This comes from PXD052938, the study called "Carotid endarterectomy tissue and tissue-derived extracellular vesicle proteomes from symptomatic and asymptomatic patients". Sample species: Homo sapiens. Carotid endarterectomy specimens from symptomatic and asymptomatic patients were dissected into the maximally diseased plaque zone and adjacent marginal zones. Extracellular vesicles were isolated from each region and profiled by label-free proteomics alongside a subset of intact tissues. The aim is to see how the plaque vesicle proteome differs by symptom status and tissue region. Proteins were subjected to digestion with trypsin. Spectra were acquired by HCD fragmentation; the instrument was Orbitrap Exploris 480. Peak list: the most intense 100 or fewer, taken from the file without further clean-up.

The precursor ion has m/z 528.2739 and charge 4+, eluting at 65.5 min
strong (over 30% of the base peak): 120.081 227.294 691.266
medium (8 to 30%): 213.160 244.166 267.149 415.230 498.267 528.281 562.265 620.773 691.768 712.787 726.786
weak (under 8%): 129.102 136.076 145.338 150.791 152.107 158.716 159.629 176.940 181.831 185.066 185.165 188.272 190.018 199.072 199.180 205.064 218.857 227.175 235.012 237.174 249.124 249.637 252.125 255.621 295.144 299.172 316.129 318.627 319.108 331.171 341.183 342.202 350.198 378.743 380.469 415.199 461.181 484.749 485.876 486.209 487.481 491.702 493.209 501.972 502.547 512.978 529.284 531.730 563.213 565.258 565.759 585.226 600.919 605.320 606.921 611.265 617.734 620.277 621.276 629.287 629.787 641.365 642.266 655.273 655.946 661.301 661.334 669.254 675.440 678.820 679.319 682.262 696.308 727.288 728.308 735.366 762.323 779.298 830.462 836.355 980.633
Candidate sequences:
1) LVEWIIVQ(deam)C(cam)GPDVGRPDR | favoured
Precursor neutral mass: 2109.066 Da
Peaks accounted for: 185.165 [a2+]; 213.160 [b2+]; 342.202 [b3+]; 350.198 [y6++]; 484.749 [y9++]; 620.277 [y11-H2O++]; 620.773 [y11-NH3++]; 621.276 [y11-NH3++ M+1]; 629.287 [y11++]; 629.787 [y11++ M+1]; 641.365 [b5+]; 678.820 [y12++]; 679.319 [y12++ M+1]; 735.366 [y13++]